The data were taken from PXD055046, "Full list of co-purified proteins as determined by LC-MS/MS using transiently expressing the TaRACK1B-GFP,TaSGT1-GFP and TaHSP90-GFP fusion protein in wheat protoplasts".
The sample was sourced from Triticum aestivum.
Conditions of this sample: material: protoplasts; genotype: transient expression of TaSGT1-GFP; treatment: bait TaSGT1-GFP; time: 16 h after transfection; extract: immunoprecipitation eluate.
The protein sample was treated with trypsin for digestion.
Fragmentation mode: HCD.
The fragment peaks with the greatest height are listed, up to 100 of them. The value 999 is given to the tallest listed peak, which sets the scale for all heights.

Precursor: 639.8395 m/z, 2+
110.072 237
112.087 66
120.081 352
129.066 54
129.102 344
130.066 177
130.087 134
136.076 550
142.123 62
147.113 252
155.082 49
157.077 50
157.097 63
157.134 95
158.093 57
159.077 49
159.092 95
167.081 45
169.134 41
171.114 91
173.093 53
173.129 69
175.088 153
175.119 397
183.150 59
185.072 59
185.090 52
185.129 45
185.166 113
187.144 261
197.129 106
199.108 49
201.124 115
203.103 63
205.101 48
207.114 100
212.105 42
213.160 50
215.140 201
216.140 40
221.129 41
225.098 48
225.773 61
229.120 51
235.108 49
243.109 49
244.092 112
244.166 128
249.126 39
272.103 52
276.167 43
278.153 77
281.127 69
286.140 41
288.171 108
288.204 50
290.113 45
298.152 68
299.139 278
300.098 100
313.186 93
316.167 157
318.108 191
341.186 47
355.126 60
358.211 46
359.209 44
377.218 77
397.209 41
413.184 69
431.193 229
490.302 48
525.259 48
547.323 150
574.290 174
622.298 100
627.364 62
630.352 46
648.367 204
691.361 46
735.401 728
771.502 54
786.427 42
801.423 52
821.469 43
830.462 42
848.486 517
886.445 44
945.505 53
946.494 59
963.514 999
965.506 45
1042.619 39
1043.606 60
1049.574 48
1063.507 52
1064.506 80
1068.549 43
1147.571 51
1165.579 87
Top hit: LW(ox)DLSTGLTTR
Match confidence: fairly high
Runners-up: none close
Elemental formula: C56H91N15O19
Mass error: +2.3 ppm
Bond coverage: 10 of 10
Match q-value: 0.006
Precursor neutral mass: 1277.664 Da
Stretches of unproven order: none
Ions assigned: [(112.087, "imm R-NH3"), (158.093, "y1-NH3"), (159.092, "imm W"), (175.119, "y1"), (276.167, "y2"), (288.171, "a2"), (298.152, "b2-H2O"), (316.167, "b2"), (359.209, "y3-H2O"), (377.218, "y3"), (413.184, "b3-H2O"), (431.193, "b3"), (490.302, "y4"), (547.323, "y5"), (574.290, "y10-H2O^2+"), (630.352, "y6-H2O"), (648.367, "y6"), (735.401, "y7"), (830.462, "y8-H2O"), (848.486, "y8"), (945.505, "y9-H2O"), (946.494, "y9-NH3"), (963.514, "y9"), (1147.571, "y10-H2O"), (1165.579, "y10")]